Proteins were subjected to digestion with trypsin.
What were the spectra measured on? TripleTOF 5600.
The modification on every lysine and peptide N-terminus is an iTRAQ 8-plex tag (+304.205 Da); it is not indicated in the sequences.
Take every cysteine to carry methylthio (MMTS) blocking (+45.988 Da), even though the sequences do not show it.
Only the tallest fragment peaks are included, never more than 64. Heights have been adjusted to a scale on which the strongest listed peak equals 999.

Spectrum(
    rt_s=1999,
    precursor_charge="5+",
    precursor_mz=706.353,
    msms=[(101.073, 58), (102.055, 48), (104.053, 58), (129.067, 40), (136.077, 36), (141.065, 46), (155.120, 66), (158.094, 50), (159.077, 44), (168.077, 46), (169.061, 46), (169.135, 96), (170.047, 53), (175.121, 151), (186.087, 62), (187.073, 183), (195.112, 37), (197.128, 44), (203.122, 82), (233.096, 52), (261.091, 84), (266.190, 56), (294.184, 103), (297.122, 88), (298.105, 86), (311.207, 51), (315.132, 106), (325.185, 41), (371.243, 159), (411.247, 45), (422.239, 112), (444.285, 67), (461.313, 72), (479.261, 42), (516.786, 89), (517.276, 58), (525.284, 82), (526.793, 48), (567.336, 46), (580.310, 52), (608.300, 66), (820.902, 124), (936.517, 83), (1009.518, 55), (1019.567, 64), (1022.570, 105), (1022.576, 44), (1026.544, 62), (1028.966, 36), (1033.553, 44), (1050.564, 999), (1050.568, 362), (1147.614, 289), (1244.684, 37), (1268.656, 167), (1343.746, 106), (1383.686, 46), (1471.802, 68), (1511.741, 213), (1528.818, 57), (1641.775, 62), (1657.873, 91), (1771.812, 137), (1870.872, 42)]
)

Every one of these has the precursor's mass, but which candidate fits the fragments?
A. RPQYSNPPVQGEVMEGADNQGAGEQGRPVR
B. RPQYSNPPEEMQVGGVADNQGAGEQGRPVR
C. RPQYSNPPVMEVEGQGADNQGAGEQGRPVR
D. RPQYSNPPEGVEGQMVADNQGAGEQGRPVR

A

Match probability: 99%
Matched peaks:
1050.564 → b6
1147.614 → b7
1511.741 → y15
187.073 → int. GE
1268.656 → y12
371.243 → y3
175.121 → y1
1771.812 → y17
820.902 → y16 2+
422.239 → int. PPVQ
1343.746 → b9
315.132 → int. QGE
1022.570 → a6
294.184 → int. PPV
169.135 → int. PV-CO
1657.873 → b12
516.786 → b6-H2O 2+
297.122 → int. QGE-H2O
261.091 → int. ME
936.517 → b5
461.313 → b1
1471.802 → b10
186.087 → int. QG
1026.544 → y10
517.276 → b6-NH3 2+
101.073 → Q immonium
104.053 → M immonium
1528.818 → b11
1009.518 → y10-NH3
233.096 → int. ME-CO
158.094 → y1-NH3
102.055 → E immonium
567.336 → y5-NH3
169.061 → int. GE-H2O
1383.686 → y13
159.077 → int. GE-CO
197.128 → int. PV
1033.553 → b6-NH3
1870.872 → y18
479.261 → int. PPVQG
129.067 → int. GA
195.112 → int. PP
1244.684 → b8
1028.966 → y20 2+
136.077 → Y immonium